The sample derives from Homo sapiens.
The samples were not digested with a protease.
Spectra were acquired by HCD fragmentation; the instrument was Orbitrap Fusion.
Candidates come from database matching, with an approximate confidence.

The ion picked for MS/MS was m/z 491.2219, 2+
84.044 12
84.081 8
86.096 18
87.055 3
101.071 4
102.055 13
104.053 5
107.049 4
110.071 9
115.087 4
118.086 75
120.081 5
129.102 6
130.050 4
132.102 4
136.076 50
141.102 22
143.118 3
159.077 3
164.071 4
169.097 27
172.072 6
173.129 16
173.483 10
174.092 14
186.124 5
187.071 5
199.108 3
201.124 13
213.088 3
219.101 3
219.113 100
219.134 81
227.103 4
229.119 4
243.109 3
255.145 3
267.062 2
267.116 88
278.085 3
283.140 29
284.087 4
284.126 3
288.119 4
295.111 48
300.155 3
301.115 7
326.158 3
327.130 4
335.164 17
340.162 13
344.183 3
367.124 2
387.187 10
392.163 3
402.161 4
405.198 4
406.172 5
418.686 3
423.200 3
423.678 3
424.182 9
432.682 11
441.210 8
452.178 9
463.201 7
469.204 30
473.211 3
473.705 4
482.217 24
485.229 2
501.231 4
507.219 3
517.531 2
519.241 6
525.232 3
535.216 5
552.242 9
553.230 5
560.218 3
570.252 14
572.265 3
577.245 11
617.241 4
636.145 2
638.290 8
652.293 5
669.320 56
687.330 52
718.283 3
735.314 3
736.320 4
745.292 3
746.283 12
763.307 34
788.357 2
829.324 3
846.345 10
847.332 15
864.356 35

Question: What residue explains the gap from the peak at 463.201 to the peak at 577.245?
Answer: The spacing of 114.044 matches asparagine (N), whose residue mass is 114.043.

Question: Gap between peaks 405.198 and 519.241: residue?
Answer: The gap equals 114.043 and corresponds to asparagine (N), which has a residue mass of 114.043.

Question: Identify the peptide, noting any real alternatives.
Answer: YMPANGETV
Certainty: 99%

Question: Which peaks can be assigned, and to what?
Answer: immonium E-H2O = 84.044 | immonium N = 87.055 | immonium E = 102.055 | immonium M = 104.053 | y1 = 118.086 | immonium Y = 136.076 | int. PA-CO = 141.102 | int. GE-CO = 159.077 | int. PA = 169.097 | int. NG = 172.072 | int. GE = 187.071 | y2-H2O = 201.124 | y2 = 219.134 | int. ANG = 243.109 | a2 = 267.116 | int. PAN = 283.140 | int. GET = 288.119 | b2 = 295.111 | int. NGE = 301.115 | int. PANG = 340.162 | y4-H2O = 387.187 | b3 = 392.163 | int. NGET = 402.161 | y4 = 405.198 | b4 = 463.201 | int. PANGE = 469.204 | precursor-H2O²⁺ = 482.217 | y5-H2O = 501.231 | y5 = 519.241 | b5-NH3 = 560.218 | int. PANGET = 570.252 | y6-H2O = 572.265 | b5 = 577.245 | b6-NH3 = 617.241 | y7-H2O = 669.320 | y7 = 687.330 | a7 = 735.314 | b7-H2O = 745.292 | b7-NH3 = 746.283 | b7 = 763.307 | b8-H2O = 846.345 | b8-NH3 = 847.332 | b8 = 864.356

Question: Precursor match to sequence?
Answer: Taking 491.2209 as the calculated m/z, the error equals +1.9 ppm.